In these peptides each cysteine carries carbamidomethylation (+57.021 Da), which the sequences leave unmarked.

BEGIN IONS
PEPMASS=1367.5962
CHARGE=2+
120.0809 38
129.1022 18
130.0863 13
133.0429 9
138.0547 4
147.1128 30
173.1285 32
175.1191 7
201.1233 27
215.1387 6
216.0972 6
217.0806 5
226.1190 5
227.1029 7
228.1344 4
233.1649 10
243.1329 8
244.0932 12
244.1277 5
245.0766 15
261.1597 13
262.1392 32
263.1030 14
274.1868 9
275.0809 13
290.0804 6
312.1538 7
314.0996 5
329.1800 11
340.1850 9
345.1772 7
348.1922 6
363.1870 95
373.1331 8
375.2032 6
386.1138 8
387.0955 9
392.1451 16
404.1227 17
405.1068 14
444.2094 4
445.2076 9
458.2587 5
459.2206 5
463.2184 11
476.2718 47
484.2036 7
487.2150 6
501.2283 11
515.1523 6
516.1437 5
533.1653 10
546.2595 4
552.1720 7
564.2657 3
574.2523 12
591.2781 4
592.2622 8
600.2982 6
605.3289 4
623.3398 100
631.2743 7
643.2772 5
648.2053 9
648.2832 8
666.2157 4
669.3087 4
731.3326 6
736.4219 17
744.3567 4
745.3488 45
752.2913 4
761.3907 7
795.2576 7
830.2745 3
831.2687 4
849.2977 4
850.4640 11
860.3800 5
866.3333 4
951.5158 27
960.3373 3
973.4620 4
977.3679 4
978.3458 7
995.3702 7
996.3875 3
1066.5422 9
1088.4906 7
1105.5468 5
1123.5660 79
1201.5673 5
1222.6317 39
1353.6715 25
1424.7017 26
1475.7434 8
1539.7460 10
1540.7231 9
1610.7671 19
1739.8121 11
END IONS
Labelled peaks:
  147.1128 y1
  262.1392 y2
  363.1870 y3
  476.2718 y4
  623.3398 y5
  736.4219 y6
  850.4640 y7
  951.5158 y8
  1066.5422 y9
  1123.5660 y10
  1222.6317 y11
  1353.6715 y12
  1424.7017 y13
  1539.7460 y14
  1610.7671 y15
  1739.8121 y16
  201.1233 b2
  348.1922 b3
  463.2184 b4
  592.2622 b5
  752.2913 b6
  866.3333 b7
  995.3702 b8
  129.1022 y1-H2O
  130.0863 y1-NH3
  244.1277 y2-H2O
  345.1772 y3-H2O
  458.2587 y4-H2O
  605.3289 y5-H2O
  1105.5468 y10-H2O
  445.2076 b4-H2O
  574.2523 b5-H2O
  977.3679 b8-H2O
  978.3458 b8-NH3
  173.1285 a2
  564.2657 a5
  215.1387 IT internal
  216.0972 TN internal
  217.0806 DT internal
  228.1344 NI internal
  233.1649 LF-CO internal
  244.0932 NE internal
  245.0766 DE internal
  261.1597 LF internal
  263.1030 FD internal
  275.0809 CN internal
  290.0804 EC internal
  329.1800 TNI internal
  373.1331 NEE internal
  375.2032 NIF internal
  386.1138 ECN-H2O internal
  387.0955 DEC-H2O internal
  392.1451 FDE internal
  404.1227 ECN internal
  405.1068 DEC internal
  444.2094 DTNI internal
  533.1653 ECNE internal
  552.1720 FDEC internal
  120.0809 imm(F)
  133.0429 imm(C(cam))
Peptide matches:
#1 SLFDECNEEADAMVGDTNIFITDK | 99%
PTMs: only the fixed ones; Calculated monoisotopic mass: 2733.1786 Da; Precursor error: -0.3 ppm; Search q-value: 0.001; Precursor neutral mass: 2733.178 Da

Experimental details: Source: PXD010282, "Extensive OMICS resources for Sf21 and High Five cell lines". Species listed for the study: Spodoptera frugiperda and Trichoplusia ni. Enzymatic digestion was performed using trypsin. Multiply charged fragments may be listed at their singly charged m/z, since the data were charge-deconvoluted.